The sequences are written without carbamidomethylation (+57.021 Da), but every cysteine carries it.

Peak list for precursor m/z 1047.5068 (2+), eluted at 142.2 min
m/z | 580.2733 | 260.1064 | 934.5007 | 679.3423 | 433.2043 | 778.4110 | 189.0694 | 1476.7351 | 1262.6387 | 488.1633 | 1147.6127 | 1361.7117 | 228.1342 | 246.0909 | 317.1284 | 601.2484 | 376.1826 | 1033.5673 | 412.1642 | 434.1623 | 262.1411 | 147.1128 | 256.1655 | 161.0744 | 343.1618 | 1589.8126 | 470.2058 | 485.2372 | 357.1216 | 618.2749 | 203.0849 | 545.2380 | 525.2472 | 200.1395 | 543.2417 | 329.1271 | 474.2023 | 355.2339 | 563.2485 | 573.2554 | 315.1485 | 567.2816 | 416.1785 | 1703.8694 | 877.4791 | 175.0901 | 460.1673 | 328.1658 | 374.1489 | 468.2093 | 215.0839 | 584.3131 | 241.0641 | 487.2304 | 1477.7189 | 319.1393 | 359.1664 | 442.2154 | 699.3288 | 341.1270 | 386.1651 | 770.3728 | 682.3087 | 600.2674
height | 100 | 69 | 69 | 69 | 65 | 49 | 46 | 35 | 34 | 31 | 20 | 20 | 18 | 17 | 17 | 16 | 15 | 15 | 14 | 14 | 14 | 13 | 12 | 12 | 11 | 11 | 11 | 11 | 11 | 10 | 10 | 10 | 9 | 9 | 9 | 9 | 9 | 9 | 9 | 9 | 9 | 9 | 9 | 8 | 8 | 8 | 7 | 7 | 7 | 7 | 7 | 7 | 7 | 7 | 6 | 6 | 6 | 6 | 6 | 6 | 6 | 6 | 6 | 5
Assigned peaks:
y1 +K	147.1128
y2 +D	262.1411
y3 +N	376.1826
y4 +G	433.2043
y5 +F	580.2733
y6 +V	679.3423
y7 +V	778.4110
y8 +V	877.4791
y9 +G	934.5007
y10 +V	1033.5673
y11 +N	1147.6127
y12 +D	1262.6387
y13 +V	1361.7117
y14 +D	1476.7351
y15 +L	1589.8126
y16 +N	1703.8694
b2 +GM	189.0694
b3 +A	260.1064
b6 +MNL	618.2749
y4-NH3	416.1785
y5-NH3	563.2485
b5-NH3	488.1633
b6-H2O	600.2674
b6-NH3	601.2484
a2	161.0744
internal-MA-CO	175.0901
internal-NL-CO	200.1395
internal-MA	203.0849
internal-NL	228.1342
internal-MN	246.0909
internal-VGV	256.1655
internal-AMN	317.1284
internal-FGN	319.1393
internal-NLD	343.1618
internal-VGVV	355.2339
internal-DNVG	386.1651
internal-MNLD	474.2023
Sequence: GMAMNLDVDNVGVVVFGNDK
ID confidence: 99%
Elemental formula: C89H144N24O30S2; Theoretical neutral mass: 2092.9922 Da; Backbone bonds with an ion: 18 of 19; Organism: Caenorhabditis elegans; Precursor neutral mass: 2092.999 Da

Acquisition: Species listed for the study: Caenorhabditis elegans and Homo sapiens. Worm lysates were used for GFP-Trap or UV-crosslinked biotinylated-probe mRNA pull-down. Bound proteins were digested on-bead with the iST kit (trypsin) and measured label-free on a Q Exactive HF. Cleavage enzyme: trypsin. Fragment spectra were generated by HCD and measured on Q Exactive HF.